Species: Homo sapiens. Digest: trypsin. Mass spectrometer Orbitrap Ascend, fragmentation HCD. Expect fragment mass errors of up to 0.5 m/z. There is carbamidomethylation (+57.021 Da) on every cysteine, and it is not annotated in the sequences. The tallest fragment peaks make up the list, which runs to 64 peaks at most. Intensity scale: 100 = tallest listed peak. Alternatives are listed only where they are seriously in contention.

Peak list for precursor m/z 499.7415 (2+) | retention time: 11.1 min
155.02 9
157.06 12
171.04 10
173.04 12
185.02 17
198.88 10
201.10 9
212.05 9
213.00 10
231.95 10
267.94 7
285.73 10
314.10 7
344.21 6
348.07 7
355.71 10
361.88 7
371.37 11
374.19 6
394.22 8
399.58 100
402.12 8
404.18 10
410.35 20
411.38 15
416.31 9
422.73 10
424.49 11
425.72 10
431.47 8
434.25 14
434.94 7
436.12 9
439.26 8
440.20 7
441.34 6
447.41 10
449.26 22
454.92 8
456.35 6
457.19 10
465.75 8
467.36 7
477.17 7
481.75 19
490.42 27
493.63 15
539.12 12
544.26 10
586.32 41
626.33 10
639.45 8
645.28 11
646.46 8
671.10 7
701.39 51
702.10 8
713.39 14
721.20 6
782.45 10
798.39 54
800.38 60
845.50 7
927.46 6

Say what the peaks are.
a2	171.04
y1	185.02
b2	198.88
b3-H2O	267.94
y2	314.10
y3-NH3	394.22
y8²⁺	449.26
y4	539.12
y5	626.33
y6	713.39
y7-H2O	782.45
y7	800.38

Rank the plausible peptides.
TPSSSQPER(+10)
Certainty: high
Other contenders: nothing close